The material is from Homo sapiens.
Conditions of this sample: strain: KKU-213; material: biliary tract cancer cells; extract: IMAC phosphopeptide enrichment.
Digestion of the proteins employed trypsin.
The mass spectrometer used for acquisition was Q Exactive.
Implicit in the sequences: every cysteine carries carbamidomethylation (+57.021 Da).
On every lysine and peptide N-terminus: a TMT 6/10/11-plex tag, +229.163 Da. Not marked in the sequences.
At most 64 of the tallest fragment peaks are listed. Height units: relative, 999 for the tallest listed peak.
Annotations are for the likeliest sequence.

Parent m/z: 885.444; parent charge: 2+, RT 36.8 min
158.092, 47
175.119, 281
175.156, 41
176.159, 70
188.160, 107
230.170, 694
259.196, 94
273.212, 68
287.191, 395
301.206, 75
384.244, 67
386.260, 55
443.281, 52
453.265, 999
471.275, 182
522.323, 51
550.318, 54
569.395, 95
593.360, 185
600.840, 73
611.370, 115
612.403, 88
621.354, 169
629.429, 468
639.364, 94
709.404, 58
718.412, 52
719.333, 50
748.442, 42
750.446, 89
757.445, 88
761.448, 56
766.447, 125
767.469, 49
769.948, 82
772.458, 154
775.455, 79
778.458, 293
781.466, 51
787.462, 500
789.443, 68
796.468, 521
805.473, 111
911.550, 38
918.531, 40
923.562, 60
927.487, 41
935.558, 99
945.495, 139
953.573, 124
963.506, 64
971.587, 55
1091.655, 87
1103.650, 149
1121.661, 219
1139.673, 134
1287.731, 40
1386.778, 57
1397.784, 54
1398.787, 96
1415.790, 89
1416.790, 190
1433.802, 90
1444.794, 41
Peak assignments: 175.119: y1 +R, 629.429: y3 +PK, 287.191: b1 +G, 384.244: b2 +P, 719.333: b5 +S[Phospho]PA, 158.092: y1-NH3, 612.403: y3-NH3, 953.573: y7-H3PO4, 1121.661: y9-H3PO4, 453.265: b3-H3PO4, 550.318: b4-H3PO4, 621.354: b5-H3PO4, 718.412: b6-H3PO4, 789.443: b7-H3PO4, 259.196: a1, 230.170: whole tag
Possible peptides: {"GPS[Phospho]PAPASS[Phospho]PKR": "fairly confident, 90%", "GPS[Phospho]PAPAS[Phospho]SPKR": "doubtful, 10%"}
PTMs: phosphorylation on S3 and phosphorylation on S9; Formula: C65[13C]8H124N18[15N]2O26P2; Calculated mass: 1768.8680 Da; Intensity explained: 43%; Bonds covered: 5 of 11; Residues whose order the peaks leave open: S3-A5, P6-S9, P10-K11